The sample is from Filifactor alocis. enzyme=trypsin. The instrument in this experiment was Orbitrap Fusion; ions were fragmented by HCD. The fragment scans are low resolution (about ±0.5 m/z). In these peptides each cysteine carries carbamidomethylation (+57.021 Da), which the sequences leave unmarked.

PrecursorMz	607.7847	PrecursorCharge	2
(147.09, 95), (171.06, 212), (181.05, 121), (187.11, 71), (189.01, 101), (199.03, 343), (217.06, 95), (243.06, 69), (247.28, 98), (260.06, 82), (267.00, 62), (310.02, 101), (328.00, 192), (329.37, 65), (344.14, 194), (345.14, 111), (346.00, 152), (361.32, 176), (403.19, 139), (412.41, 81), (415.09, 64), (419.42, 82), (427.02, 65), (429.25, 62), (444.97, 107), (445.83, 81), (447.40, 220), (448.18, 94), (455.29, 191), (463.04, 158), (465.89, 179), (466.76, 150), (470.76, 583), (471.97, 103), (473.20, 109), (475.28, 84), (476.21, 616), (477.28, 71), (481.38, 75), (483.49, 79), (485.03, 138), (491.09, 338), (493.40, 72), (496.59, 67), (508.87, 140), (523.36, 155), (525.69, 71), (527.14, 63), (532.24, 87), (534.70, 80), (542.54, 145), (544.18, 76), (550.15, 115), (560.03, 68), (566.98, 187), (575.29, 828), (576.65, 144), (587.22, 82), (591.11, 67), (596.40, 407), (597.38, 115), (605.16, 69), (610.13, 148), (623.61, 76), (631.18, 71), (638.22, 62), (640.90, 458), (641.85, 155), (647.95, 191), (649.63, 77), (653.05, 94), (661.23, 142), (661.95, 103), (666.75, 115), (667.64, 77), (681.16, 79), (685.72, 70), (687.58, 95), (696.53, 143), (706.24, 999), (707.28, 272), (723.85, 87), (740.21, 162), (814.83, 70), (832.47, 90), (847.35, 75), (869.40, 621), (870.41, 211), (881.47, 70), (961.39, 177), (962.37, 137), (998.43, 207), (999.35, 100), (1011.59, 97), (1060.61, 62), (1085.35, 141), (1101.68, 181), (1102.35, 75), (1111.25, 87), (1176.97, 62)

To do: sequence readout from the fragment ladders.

Given a precursor m/z of 607.7847 and a charge of 2+, the neutral mass equals 1213.555 Da.

y ladder, read from the C-terminal end, beginning with water plus a proton (19.018):
y1 147.09: +128.07 = K/Q
y2 260.06: +112.97 = L/I
y3 361.32: +101.26 = T
y4 476.21: +114.89 = D
y5 575.29: +99.08 = V
y6 706.24: +130.95 = M
y7 869.40: +163.16 = Y
y8 998.43: +129.03 = E
y9 1085.35: +86.92 = S
End of the y ladder to MH+: 129.21 = E

b ladder from the N-terminus, baseline proton = 1.007:
b2 217.06: +216.05 = tentatively D + T, or E + S, order unknown
b3 346.00: +128.94 = E

The sequence assigned to this spectrum is ESEYMVDTIK, and its computed mass is 1213.554 Da. The steps do not tell L from I or K from Q, so the letters chosen there are not shown by the ladders.

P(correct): 99%
Fragment annotation: 147.09 is y1 | 189.01 is a2 | 199.03 is b2-H2O | 217.06 is b2 | 243.06 is y2-NH3 | 260.06 is y2 | 328.00 is b3-H2O | 344.14 is y3-NH3 | 346.00 is b3 | 361.32 is y3 | 476.21 is y4 | 477.28 is y4 iso1 | 491.09 is b4-H2O | 575.29 is y5 | 706.24 is y6 | 707.28 is y6 iso1 | 869.40 is y7 | 870.41 is y7 iso1 | 998.43 is y8 | 999.35 is y8 iso1 | 1085.35 is y9